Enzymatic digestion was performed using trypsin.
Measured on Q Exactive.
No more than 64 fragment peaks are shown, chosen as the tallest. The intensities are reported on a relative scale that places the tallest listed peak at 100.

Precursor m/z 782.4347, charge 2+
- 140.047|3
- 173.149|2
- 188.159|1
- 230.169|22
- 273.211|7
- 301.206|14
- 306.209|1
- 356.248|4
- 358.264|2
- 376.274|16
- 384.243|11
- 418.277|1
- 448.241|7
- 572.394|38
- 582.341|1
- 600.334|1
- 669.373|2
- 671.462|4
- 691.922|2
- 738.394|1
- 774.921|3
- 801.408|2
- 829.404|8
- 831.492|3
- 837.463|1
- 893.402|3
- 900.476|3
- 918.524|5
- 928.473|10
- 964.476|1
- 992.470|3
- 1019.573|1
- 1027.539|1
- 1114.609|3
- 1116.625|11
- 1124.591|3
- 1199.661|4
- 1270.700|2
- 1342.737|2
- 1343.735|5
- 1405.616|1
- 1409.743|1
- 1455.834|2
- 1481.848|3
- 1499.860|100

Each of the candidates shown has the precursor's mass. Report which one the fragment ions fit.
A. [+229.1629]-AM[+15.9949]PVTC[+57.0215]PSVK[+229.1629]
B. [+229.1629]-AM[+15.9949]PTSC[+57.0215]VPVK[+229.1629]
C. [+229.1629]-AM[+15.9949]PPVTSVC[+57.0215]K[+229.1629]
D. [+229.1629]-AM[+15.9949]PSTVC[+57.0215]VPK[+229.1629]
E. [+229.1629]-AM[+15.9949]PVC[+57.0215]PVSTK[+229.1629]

Which one? B, [+229.1629]-AM[+15.9949]PTSC[+57.0215]VPVK[+229.1629]. The b and y ion matches total 5 for A, 11 for B, 5 for C, 8 for D and 5 for E.

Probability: 99%
Peak identities: 572.394 y3; 230.169 whole tag; 376.274 y1; 301.206 b1; 1116.625 y8; 384.243 b2-CH4SO; 928.473 b7-CH4SO; 829.404 b6-CH4SO; 448.241 b2; 273.211 a1; 918.524 y6; 1199.661 y9-CH4SO; 671.462 y4; 992.470 b7; 831.492 y5; 893.402 b6; 1124.591 b9-CH4SO; 358.264 y1-H2O; 669.373 b5-CH4SO; 582.341 b4-CH4SO; 964.476 a7; 1019.573 y7